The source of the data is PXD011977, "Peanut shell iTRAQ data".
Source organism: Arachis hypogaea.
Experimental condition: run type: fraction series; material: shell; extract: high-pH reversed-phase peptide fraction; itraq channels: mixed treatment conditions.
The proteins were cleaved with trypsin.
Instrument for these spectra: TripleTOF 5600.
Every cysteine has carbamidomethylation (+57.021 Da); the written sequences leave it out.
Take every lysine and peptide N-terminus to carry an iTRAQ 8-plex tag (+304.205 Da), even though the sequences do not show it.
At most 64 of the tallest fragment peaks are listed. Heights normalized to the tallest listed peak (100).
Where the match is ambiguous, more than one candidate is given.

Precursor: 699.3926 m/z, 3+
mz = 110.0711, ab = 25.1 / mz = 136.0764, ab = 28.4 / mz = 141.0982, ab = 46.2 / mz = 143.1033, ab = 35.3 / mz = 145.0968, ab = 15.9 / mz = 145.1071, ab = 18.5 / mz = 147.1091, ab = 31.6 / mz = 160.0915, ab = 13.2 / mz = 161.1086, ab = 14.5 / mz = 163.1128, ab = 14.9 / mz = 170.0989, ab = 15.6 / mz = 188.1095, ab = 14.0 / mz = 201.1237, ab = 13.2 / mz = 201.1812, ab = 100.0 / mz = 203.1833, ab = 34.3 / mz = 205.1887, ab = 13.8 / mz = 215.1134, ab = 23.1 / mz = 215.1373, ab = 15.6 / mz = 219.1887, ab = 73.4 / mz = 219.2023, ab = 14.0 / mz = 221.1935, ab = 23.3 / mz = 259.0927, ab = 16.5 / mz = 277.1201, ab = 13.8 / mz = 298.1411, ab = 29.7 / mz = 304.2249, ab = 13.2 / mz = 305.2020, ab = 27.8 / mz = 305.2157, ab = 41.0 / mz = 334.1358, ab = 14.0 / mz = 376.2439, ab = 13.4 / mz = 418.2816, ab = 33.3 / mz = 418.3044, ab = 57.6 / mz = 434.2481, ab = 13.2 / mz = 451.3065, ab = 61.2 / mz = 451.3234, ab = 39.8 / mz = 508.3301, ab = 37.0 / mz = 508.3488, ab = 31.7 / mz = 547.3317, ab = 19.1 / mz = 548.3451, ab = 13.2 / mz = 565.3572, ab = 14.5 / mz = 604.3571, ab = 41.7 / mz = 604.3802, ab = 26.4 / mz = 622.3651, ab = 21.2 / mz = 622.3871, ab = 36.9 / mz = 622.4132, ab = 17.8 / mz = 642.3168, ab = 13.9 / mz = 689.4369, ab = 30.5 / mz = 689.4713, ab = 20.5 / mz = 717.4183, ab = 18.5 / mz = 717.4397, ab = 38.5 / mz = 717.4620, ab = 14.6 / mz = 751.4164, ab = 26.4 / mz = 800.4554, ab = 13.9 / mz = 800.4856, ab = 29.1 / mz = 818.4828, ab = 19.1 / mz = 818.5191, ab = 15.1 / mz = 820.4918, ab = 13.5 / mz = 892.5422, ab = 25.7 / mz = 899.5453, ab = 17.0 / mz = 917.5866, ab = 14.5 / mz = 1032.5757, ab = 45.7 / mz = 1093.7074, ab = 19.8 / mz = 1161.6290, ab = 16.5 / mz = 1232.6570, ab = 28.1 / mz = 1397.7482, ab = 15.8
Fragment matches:
418.3044 → b1
1032.5757 → b7
604.3571 → b3
451.3234 → y1
717.4397 → b4
622.3871 → y3
800.4856 → b5-18
1232.6570 → b9
751.4164 → y4
547.3317 → b2
818.4828 → b5
899.5453 → b6-18
1161.6290 → b8
565.3572 → y2
548.3451 → y2-17
Interpretation: LEGLTVDEALEGNK
Certainty: possible, 50%
Could also be: LEGLTVDEAIEGNK - possible, 50%
These differ only by I and L, which have the same mass.